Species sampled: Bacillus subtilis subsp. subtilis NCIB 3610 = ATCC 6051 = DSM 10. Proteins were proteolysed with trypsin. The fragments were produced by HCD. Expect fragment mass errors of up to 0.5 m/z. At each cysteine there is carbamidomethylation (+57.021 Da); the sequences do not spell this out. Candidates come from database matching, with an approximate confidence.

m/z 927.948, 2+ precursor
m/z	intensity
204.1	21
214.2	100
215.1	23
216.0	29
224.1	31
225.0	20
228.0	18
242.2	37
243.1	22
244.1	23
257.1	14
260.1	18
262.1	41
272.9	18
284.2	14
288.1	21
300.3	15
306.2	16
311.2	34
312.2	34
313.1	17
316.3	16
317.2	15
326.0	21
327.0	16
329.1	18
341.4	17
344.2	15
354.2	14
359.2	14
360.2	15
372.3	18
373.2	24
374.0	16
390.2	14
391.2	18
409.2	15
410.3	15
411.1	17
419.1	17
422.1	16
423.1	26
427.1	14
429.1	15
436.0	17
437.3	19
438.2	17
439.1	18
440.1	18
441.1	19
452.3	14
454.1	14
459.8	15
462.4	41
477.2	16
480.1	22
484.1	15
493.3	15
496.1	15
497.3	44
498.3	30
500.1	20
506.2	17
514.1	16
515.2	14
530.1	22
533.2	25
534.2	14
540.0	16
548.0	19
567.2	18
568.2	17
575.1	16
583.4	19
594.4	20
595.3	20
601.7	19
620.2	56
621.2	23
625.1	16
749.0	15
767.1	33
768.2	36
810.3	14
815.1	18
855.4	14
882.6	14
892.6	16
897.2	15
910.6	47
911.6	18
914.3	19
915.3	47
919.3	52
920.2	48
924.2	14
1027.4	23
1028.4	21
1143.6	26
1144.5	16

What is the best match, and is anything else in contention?
QISQGAGADLFFSAAEDK (0.99)

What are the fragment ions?
mz,ion
262.1,y2+
391.2,y3+
462.4,y4+
533.2,y5+
620.2,y6+
767.1,y7+
914.3,y8+
1027.4,y9+
242.2,b2+
329.1,b3+
514.1,b5+
224.1,b2-H2O+
311.2,b3-H2O+
312.2,b3-NH3+
439.1,b4-H2O+
440.1,b4-NH3+
497.3,b5-NH3+
567.2,b6-H2O+
810.3,b9-H2O+
214.2,a2+
429.1,a4+
919.3,precursor-H2O++
621.2,y6+ isotope

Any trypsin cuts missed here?
Missed sites: 0.

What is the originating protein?
Putative ABC transporter substrate-binding lipoprotein YvgL (yvgL, O32208), residues 77 to 94.

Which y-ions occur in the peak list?
y2, y3, y4, y5, y6, y7, y8 and y9.